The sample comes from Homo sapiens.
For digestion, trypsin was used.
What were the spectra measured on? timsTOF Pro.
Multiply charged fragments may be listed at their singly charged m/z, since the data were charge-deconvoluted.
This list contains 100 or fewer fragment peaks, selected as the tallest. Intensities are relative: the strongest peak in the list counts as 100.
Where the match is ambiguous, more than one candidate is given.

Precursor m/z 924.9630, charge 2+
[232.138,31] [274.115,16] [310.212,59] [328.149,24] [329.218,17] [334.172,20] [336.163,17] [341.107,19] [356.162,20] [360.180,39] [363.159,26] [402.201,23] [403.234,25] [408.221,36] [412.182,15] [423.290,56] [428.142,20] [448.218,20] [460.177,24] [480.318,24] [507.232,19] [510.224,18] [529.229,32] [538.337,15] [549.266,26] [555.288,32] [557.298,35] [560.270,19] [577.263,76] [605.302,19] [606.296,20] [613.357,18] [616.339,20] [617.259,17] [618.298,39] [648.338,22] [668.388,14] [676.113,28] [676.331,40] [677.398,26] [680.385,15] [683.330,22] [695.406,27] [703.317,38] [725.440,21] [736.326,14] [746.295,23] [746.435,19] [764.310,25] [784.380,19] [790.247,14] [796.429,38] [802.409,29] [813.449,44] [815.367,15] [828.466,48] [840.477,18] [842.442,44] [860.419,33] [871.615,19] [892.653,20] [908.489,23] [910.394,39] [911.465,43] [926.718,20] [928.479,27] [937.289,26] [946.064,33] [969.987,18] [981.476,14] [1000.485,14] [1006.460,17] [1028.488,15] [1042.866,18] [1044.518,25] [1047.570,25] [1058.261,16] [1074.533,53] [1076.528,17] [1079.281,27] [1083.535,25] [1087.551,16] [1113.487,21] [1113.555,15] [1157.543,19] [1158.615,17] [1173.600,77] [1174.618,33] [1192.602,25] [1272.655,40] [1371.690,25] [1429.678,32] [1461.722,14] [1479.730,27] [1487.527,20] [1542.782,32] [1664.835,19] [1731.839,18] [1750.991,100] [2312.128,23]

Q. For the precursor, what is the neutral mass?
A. 1847.911 Da, where the mass equals 2 times (m/z − 1.00728).

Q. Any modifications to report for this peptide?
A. None.

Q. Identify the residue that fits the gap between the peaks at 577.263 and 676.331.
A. The interval measures 99.068 and matches valine (V), residue mass 99.068.

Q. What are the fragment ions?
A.
* 408.221 = y3
* 412.182 = b5-H2O
* 549.266 = a6
* 555.288 = y4
* 577.263 = b6
* 648.338 = a7
* 668.388 = y5
* 676.331 = b7
* 796.429 = y7
* 911.465 = y8
* 1074.533 = y9
* 1173.600 = y10
* 1272.655 = y11
* 1731.839 = y16-H2O

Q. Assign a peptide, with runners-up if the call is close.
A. VDGTGFVVYDGALFFNK
Estimated probability: 99%

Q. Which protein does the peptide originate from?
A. Adhesion G protein-coupled receptor L3 (ADGRL3, Q9HAR2), residues 206 to 222.

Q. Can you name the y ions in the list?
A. y3, y4, y5, y7, y8, y9, y10 and y11.

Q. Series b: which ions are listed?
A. b6 and b7.

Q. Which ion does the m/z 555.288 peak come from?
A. The peak at m/z 555.288 is the ion y4, which here means the last 4 residues (FFNK), charge 1+.